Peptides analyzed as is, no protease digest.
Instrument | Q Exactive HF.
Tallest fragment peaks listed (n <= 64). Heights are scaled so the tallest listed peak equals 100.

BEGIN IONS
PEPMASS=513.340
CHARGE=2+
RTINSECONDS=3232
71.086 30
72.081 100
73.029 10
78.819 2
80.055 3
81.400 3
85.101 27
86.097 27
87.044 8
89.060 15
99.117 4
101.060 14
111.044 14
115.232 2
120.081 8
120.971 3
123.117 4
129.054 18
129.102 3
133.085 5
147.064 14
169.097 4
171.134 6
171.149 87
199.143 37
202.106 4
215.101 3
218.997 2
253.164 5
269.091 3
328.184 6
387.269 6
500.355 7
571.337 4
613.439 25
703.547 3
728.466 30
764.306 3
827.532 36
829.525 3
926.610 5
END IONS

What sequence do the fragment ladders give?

In neutral form, the 2+ precursor at m/z 513.340 has a mass of 1024.665 Da.

With water plus a proton (19.018) as the starting point, the y ladder from the C-terminus reads:
y 387.269: +368.251 = a stretch of undetermined residues
y 500.355: +113.086 = L/I
y 613.439: +113.084 = L/I
y 728.466: +115.027 = D
y 827.532: +99.066 = V
y 926.610: +99.078 = V
Step from the last y ion to MH+: 99.06 = V

These steps get as far as VVVDLL[gap 368.251], leaving the gaps open. Mass does not tell L from I, so L stands for either.

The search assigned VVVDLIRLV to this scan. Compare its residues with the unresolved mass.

368.251 = RLV (calculated 368.254)
The whole peptide comes to 1024.664 Da, against 1024.665 measured.

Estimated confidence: 99%
Marked peaks:
- imm V, 72.081
- imm L/I, 86.097
- a(2), 171.149
- b(2), 199.143
- VD internal, 215.101
- VDL internal, 328.184
- y(3), 387.269
- y(4), 500.355
- y(5), 613.439
- y(6), 728.466
- y(7), 827.532
- y(8), 926.610